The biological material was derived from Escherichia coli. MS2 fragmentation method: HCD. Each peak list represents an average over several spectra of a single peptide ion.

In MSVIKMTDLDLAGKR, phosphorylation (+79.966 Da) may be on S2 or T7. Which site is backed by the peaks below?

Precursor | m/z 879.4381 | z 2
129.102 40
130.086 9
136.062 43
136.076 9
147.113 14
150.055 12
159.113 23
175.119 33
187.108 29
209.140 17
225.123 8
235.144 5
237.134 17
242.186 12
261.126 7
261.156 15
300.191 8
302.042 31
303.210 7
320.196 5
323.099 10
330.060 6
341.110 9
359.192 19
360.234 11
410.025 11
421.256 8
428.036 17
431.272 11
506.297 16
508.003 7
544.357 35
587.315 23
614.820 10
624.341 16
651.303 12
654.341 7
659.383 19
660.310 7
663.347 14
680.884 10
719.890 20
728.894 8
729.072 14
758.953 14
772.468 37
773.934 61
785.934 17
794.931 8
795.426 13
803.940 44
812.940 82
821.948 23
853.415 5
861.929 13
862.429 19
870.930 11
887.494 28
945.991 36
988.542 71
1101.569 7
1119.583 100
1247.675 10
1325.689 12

The fragment evidence, y11++ at 624.341, y9 at 988.542 and y10 at 1119.583, agrees with S2 but not with T7. The modification resides on S2; written in full, MS(ph)VIKMTDLDLAGKR.

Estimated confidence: 0.99
Peak assignments:
m/z 175.119: y1
m/z 303.210: y2
m/z 360.234: y3
m/z 431.272: y4
m/z 544.357: y5
m/z 624.341: y11++
m/z 659.383: y6
m/z 680.884: y12++
m/z 772.468: y7
m/z 870.930: parent-NH3++
m/z 887.494: y8
m/z 988.542: y9
m/z 1101.569: y10-H2O
m/z 1119.583: y10
m/z 1247.675: y11